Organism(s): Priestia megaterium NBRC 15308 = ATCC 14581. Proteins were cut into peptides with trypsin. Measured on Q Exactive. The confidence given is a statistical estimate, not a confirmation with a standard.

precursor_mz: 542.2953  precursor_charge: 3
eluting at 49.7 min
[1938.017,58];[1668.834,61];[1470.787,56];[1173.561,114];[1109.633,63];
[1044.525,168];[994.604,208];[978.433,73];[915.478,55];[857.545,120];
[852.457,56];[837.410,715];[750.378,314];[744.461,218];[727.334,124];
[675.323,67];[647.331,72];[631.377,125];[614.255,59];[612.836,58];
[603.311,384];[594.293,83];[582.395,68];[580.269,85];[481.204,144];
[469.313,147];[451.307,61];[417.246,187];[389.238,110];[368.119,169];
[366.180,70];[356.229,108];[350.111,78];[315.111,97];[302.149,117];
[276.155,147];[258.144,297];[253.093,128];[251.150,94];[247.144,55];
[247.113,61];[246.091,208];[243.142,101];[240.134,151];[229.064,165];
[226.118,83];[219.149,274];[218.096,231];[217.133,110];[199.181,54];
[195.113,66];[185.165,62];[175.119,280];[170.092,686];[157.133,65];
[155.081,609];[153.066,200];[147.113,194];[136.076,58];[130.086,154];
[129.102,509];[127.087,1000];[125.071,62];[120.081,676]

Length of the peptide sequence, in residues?
Length: 14 residues.

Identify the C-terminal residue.
Lysine, i.e. K.

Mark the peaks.
y1 at 147.113 | y2 at 276.155 | y3 at 389.238 | y5 at 631.377 | y6 at 744.461 | y7 at 857.545 | y8 at 994.604 | y9 at 1109.633 | y10 2+ at 612.836 | y12 at 1470.787 | b2 at 155.081 | b3 at 302.149 | y1-H2O at 129.102 | y1-NH3 at 130.086 | y2-H2O at 258.144 | a2 at 127.087 | internal INK at 356.229 | internal DHL at 366.180 | internal DDH at 368.119 | internal LINK at 469.313 | internal DDHL at 481.204 | Imm-F at 120.081

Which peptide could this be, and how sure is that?
GPFVDDHLINKIEK
Assignment confidence: 99%
Probable co-eluting peptide: NMSFGELER, charge 2, m/z 541.75; its peaks: y1 at 175.119 | b2 at 246.091 | y3 at 417.246 | y5 at 603.311 | y6 at 750.378 | y7 at 837.410